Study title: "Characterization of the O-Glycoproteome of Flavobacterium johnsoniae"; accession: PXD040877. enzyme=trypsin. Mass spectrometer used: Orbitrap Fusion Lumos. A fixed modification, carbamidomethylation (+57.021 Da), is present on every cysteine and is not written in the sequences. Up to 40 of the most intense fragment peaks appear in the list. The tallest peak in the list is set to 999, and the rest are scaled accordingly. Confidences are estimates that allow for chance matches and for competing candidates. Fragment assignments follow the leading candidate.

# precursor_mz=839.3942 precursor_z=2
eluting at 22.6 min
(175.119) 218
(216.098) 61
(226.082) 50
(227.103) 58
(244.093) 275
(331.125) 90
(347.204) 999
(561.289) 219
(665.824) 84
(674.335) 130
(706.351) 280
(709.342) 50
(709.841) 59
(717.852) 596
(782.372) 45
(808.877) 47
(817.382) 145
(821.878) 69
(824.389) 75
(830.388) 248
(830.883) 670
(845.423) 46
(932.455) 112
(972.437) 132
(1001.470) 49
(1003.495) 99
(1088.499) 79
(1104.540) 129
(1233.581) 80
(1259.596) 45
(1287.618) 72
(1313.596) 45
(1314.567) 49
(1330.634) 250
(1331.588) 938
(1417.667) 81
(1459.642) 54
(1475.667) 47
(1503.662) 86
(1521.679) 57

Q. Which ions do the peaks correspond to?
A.
  175.119 y1+
  216.098 a2+
  226.082 b2-H2O+
  227.103 PE internal
  244.093 b2+
  331.125 b3+
  347.204 y3+
  561.289 y10++
  665.824 y12-NH3++
  674.335 y12++
  706.351 y6+
  709.342 y13-NH3++
  709.841 y13-NH3++ isotope
  717.852 y13++
  782.372 y14++
  830.388 prec-H2O++
  830.883 prec-NH3++
  845.423 y7-NH3+
  932.455 y8-NH3+
  972.437 b9+
  1003.495 y9-NH3+
  1104.540 y10-NH3+
  1233.581 y11-NH3+
  1314.567 b12-NH3+
  1330.634 y12-NH3+
  1331.588 b12+
  1417.667 y13-NH3+
  1475.667 a14+
  1503.662 b14+

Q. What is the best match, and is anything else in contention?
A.
- NESPETASRPFDATR (confident, 99%)

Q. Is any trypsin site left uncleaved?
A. None were missed.

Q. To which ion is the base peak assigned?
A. The identity of the m/z 347.204 peak is y3+: the last 3 residues (ATR), charge 1+.